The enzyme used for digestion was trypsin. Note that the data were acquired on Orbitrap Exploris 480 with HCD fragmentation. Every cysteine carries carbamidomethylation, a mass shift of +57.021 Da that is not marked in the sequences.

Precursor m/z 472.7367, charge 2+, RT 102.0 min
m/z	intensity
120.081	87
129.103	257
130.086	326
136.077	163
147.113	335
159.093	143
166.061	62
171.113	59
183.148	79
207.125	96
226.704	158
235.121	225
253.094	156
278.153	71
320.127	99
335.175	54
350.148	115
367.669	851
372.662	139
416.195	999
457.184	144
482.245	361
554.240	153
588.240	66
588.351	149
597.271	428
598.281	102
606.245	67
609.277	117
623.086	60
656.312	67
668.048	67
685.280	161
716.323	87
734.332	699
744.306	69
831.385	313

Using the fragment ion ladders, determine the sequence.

With m/z 472.7367 and charge 2+, the precursor has a neutral mass of 943.459 Da.

y ladder, starting at 19.018 for water plus a proton, read from the C-terminus:
y1 147.113: +128.095 = K
y2 278.153: +131.040 = M
y3 335.175: +57.022 = G
y4 482.245: +147.070 = F
y5 597.271: +115.026 = D
y6 734.332: +137.061 = H
y7 831.385: +97.053 = P
Step from the final y ion to the whole peptide (MH+): 113.08 = L/I

The matching sequence is IPHDFGMK, which has a calculated mass of 943.459 Da. The ladders do not distinguish L from I.

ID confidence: confident, 99%
Fragment matches: {"120.081": "immonium F", "129.103": "y1-H2O", "130.086": "y1-NH3", "147.113": "y1", "183.148": "a2", "207.125": "PH-CO internal", "235.121": "PH internal", "253.094": "HD internal", "278.153": "y2", "320.127": "DFG internal", "335.175": "y3", "350.148": "PHD internal", "367.669": "y6^2", "416.195": "y7^2", "457.184": "HDFG internal", "482.245": "y4", "554.240": "PHDFG internal", "597.271": "y5", "685.280": "PHDFGM internal", "716.323": "y6-H2O", "734.332": "y6", "831.385": "y7"}